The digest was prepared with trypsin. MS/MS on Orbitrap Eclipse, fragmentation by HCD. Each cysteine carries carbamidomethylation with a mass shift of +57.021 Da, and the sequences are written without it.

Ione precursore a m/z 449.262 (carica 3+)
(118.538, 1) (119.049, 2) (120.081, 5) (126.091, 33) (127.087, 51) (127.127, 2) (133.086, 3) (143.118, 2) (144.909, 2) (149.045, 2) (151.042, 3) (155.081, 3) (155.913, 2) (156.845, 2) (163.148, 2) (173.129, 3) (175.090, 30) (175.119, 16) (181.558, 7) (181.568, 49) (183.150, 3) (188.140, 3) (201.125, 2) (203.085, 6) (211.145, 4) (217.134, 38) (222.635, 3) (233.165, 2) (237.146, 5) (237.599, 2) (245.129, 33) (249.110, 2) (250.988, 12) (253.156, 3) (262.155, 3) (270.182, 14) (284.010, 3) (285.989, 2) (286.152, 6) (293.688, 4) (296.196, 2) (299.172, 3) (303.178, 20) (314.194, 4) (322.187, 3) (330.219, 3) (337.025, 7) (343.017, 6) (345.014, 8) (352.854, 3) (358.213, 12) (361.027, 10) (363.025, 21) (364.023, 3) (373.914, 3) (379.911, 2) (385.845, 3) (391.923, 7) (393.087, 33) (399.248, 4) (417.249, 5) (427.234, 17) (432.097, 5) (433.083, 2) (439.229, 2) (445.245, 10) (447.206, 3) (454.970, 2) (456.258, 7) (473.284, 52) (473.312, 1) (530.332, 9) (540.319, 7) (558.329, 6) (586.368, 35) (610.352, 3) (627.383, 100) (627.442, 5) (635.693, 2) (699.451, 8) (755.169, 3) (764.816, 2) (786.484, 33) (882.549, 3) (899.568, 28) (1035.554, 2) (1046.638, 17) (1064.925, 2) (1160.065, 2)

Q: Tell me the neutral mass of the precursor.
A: With 1.00728 as the proton mass, (m/z − 1.00728) × 3 = 1344.764 Da.

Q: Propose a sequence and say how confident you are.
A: AMPFISLLK[+42.0106]QR
Posterior probability: 99%
Competing matches: none

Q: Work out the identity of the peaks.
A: {"y1 +R": 175.119, "y2 +Q": 303.178, "y3 +K[+42.0106]": 473.284, "y3²⁺": 237.146, "y4 +L": 586.368, "y4²⁺": 293.688, "y5 +L": 699.451, "y6 +S": 786.484, "y7 +I": 899.568, "y8 +F": 1046.638, "b2 +AM": 203.085, "b4 +PF": 447.206, "y2-NH3": 286.152, "y3-NH3": 456.258, "y7-NH3": 882.549, "a2": 175.090, "int(PFI)": 358.213, "int(PFIS)": 445.245, "int(PFISL)": 558.329, "immonium F": 120.081, "immonium K(ac)-NH3": 126.091, "immonium K(ac)": 143.118}

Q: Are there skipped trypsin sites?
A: No missed sites.

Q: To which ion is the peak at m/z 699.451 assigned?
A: m/z 699.451 corresponds to y5, i.e. the last 5 residues (LLKQR), charge 1+.